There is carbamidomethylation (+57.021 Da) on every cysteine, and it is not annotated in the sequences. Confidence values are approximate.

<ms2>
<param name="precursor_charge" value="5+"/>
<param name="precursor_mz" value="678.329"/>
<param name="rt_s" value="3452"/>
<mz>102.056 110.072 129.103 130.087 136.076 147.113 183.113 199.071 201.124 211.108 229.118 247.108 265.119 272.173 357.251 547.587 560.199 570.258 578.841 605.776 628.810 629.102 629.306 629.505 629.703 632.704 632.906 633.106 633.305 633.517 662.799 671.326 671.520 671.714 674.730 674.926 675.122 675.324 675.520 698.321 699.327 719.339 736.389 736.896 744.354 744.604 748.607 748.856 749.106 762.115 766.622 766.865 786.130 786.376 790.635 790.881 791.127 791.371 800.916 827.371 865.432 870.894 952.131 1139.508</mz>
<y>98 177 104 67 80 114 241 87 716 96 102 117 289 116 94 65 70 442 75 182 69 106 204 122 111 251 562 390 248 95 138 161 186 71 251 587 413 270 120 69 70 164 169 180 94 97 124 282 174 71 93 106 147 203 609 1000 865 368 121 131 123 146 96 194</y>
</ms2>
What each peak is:
147.113	y1 +K
357.251	y3 +PI
578.841	y10 2+
736.389	y13 2+ +GEE
800.916	y14 2+ +E
865.432	y15 2+ +E
952.131	y25 3+
632.704	y28 5+ +PAH
229.118	b2 +EV
129.103	y1-H2O
130.087	y1-NH3
211.108	b2-H2O
699.327	b13-H2O 2+
102.056	a1
201.124	a2
674.730	parent-H2O 5+
674.926	parent-NH3 5+
110.072	Imm-H
632.906	y28 5+ isotope
633.106	y28 5+ 2nd isotope
633.305	y28 5+ 3rd isotope
675.122	parent-NH3 5+ isotope
675.324	parent-NH3 5+ 2nd isotope
675.520	parent-NH3 5+ 3rd isotope
736.896	y13 2+ isotope
Rank 1: EVPAHSTEVGRDHNEEEGEETGLRDEKPIK
ID confidence: strong, 90%
Bonds covered: 8 of 29 | Measured neutral mass: 3386.609 Da | Stretches of unproven order: E1-V2, P3-H5, S6-E15, G18-E20, T21-K27, P28-I29

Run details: The sample derives from Homo sapiens. The sample: material: cell line; strain: IGROV1. Protease for the digest: trypsin. Fragmentation by HCD.